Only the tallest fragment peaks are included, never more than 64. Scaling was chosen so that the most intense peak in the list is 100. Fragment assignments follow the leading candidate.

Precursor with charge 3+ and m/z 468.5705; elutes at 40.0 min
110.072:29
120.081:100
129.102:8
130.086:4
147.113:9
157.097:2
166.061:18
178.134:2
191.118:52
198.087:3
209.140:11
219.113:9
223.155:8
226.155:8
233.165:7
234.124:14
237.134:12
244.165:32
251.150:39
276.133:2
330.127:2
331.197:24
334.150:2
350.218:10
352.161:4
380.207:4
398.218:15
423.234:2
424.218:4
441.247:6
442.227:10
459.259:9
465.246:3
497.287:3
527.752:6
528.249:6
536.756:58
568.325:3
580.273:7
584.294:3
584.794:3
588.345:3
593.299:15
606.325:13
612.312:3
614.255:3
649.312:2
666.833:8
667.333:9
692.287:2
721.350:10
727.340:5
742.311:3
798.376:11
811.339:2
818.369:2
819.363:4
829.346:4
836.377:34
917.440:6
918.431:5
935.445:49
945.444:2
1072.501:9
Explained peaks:
147.113 y1 +K
244.165 y2 +P
331.197 y3 +S
459.259 y4 +Q
606.325 y5 +F
721.350 y6 +D
836.377 y7 +D
935.445 y8 +V
1072.501 y9 +H
536.756 y9^2+
593.299 y10^2+ +I
666.833 y11^2+ +F
219.113 b2 +AF
568.325 b5 +IHV
798.376 b7 +DD
945.444 b8 +F
129.102 y1-H2O
130.086 y1-NH3
226.155 y2-H2O
157.097 y3-H2O^2+
441.247 y4-H2O
442.227 y4-NH3
818.369 y7-H2O
917.440 y8-H2O
527.752 y9-H2O^2+
584.294 y10-H2O^2+
528.249 b9-H2O^2+
191.118 a2
209.140 int. HV-CO
223.155 int. IH-CO
237.134 int. HV
251.150 int. IH
276.133 int. FQ
330.127 int. VDD
350.218 int. IHV
352.161 int. HVD
398.218 int. FIH
465.246 int. IHVD
497.287 int. FIHV
110.072 imm. H
120.081 imm. F
584.794 y10-H2O^2+ iso1
667.333 y11^2+ iso1
ID: AFIHVDDFQSPK (prob. 99%)
Chemical formula: C65H94N16O19
Monoisotopic mass: 1402.6881 Da
Precursor error: +1.1 ppm
Matched intensity: 87%
Neutral mass: 1402.690 Da
Residues whose order the peaks leave open: none

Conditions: The sample was obtained from Homo sapiens. Which fragmentation method? HCD.